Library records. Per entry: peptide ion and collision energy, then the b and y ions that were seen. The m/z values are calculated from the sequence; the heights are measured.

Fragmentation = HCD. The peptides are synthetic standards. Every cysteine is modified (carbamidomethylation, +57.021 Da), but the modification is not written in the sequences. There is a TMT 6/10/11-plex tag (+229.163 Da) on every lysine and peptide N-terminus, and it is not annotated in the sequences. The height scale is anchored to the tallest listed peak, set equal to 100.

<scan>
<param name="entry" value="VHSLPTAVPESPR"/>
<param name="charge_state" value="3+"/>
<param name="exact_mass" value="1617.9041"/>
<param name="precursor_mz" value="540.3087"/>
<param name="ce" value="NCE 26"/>
<m_z>233.652 277.168 293.153 329.239 333.710 342.687 359.204 382.237 432.761 466.298 468.279 477.256 488.246 517.813 533.798 553.330 585.299 666.414 684.367 755.405 856.452 935.551 953.505 1034.620</m_z>
<abundance>3 16 29 2 15 2 6 3 13 5 36 52 3 11 1 19 100 55 11 13 8 4 19 4</abundance>
<ann>"b2^2" "b3^2" "y5^2" "b1" "b4^2" "y6^2" "y3" "b5^2" "b6^2" "b2" "b7^2" "y9^2" "y4" "b8^2" "y10^2" "b3" "y5" "b4" "y6" "y7" "y8" "b7" "y9" "b8"</ann>
</scan>

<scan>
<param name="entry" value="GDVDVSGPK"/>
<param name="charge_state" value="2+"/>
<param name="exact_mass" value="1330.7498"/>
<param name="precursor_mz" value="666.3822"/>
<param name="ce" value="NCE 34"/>
<m_z>287.192 376.276 402.219 473.328 501.287 530.350 616.314 715.382 716.450 802.414 831.477 859.436 930.546 1045.573</m_z>
<abundance>7 9 56 25 14 28 100 24 55 17 14 13 18 3</abundance>
<ann>"b1" "y1" "b2" "y2" "b3" "y3" "b4" "b5" "y5" "b6" "y6" "b7" "y7" "y8"</ann>
</scan>

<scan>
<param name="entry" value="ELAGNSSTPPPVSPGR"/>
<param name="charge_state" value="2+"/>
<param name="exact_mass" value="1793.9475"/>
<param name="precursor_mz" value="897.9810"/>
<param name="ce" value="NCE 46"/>
<m_z>175.119 232.140 329.193 359.213 416.225 472.297 543.334 600.355 612.346 709.399 714.398 801.430 806.452 888.462 907.500 989.510 994.532 1081.564 1252.628 1323.665 1436.749</m_z>
<abundance>23 2 26 100 13 42 29 18 10 14 24 12 28 9 3 4 3 3 2 2 1</abundance>
<ann>"y1" "y2" "y3" "b1" "y4" "b2" "b3" "b4" "y6" "y7" "b5" "b6" "y8" "b7" "y9" "b8" "y10" "y11" "y13" "y14" "y15"</ann>
</scan>